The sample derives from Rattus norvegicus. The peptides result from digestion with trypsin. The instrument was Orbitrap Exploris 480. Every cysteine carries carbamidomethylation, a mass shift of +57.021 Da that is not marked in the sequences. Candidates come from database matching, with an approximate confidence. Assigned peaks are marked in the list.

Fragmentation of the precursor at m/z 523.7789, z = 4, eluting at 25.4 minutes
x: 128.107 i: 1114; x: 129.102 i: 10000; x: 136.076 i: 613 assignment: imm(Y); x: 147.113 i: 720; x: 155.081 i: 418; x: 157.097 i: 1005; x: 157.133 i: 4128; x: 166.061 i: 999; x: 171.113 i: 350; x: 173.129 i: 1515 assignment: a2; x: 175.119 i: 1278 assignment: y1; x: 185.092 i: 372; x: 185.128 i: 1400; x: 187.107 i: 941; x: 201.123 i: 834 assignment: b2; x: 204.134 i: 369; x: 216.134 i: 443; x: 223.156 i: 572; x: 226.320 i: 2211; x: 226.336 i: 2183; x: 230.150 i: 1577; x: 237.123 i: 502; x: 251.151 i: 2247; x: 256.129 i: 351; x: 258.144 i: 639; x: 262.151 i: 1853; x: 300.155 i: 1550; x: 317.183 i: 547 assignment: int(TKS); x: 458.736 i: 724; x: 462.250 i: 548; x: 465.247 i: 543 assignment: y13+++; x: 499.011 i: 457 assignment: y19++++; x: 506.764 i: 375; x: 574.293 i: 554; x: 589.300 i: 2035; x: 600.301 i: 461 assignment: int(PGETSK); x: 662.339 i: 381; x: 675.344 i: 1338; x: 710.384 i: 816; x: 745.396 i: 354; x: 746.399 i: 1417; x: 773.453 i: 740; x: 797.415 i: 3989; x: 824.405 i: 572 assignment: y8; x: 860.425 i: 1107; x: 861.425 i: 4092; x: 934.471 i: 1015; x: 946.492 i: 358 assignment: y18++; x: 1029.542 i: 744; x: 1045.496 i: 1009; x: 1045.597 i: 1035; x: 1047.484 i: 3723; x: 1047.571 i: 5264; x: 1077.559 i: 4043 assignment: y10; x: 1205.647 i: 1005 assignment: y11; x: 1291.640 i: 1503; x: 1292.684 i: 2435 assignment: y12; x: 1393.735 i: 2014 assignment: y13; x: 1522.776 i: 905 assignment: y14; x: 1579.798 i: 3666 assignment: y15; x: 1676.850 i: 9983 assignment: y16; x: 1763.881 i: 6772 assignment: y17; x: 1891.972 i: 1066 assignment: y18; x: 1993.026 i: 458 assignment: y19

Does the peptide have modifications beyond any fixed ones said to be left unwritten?
No, nothing to report.

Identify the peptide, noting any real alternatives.
VTKSPGETSKPRPFAGGGYR, confident